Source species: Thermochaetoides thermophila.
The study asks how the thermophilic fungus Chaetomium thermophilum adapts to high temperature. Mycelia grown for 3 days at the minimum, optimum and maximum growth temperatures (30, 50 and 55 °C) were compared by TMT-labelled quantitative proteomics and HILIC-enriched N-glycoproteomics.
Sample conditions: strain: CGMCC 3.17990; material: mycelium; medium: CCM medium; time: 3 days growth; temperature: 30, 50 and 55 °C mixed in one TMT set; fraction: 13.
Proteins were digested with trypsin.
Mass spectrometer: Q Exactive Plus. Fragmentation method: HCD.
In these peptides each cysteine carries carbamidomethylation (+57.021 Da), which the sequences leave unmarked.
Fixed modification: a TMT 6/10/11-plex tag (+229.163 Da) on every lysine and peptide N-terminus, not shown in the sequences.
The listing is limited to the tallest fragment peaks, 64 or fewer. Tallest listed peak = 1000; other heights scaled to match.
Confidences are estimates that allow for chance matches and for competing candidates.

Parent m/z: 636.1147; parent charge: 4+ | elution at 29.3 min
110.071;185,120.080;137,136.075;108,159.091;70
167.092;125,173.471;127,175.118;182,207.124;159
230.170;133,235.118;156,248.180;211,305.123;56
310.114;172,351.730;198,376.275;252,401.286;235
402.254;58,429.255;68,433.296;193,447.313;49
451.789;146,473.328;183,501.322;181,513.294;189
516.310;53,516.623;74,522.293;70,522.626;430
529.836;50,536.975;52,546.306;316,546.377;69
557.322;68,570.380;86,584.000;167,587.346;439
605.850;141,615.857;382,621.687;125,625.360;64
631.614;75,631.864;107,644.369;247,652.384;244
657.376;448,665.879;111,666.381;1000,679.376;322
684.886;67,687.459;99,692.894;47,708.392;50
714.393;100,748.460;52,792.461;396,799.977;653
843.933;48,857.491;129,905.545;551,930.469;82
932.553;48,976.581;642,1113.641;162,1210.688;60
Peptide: KDTVVGDGTPHALIYDLLR (confidence 0.99)
Modifications: only the fixed ones
Elemental formula: C109[13C]8H191N27[15N]2O33
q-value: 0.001
Protein match: Putative myosin I binding protein (CTHT_0037770, G0S869)
Residues: 1065-1083
Neutral mass: 2540.430 Da
Residues whose order the peaks leave open: K1-D2
Labelled peaks:
110.071;185 <immonium H>,120.080;137 <none>,136.075;108 <immonium Y>,159.091;70 <none>
167.092;125 <none>,173.471;127 <none>,175.118;182 <y(1)>,207.124;159 <int. PH-CO>
230.170;133 <tag ion>,235.118;156 <int. PH>,248.180;211 <none>,305.123;56 <none>
310.114;172 <none>,351.730;198 <b(2)++>,376.275;252 <none>,401.286;235 <y(3)>
402.254;58 <b(3)++>,429.255;68 <none>,433.296;193 <none>,447.313;49 <none>
451.789;146 <b(4)++>,473.328;183 <none>,501.322;181 <b(5)++>,513.294;189 <none>
516.310;53 <y(4)>,516.623;74 <none>,522.293;70 <none>,522.626;430 <b(11)+++>
529.836;50 <b(6)++>,536.975;52 <none>,546.306;316 <b(12)+++>,546.377;69 <none>
557.322;68 <y(9)++>,570.380;86 <none>,584.000;167 <b(13)+++>,587.346;439 <b(7)++>
605.850;141 <y(10)++>,615.857;382 <b(8)++>,621.687;125 <none>,625.360;64 <none>
631.614;75 <prec-H2O++++>,631.864;107 <prec-NH3++++>,644.369;247 <none>,652.384;244 <none>
657.376;448 <b(9)-H2O++>,665.879;111 <none>,666.381;1000 <b(9)++>,679.376;322 <y(5)>
684.886;67 <y(12)++>,687.459;99 <none>,692.894;47 <none>,708.392;50 <none>
714.393;100 <b(16)+++>,748.460;52 <none>,792.461;396 <y(6)>,799.977;653 <none>
843.933;48 <none>,857.491;129 <none>,905.545;551 <y(7)>,930.469;82 <none>
932.553;48 <none>,976.581;642 <y(8)>,1113.641;162 <y(9)>,1210.688;60 <y(10)>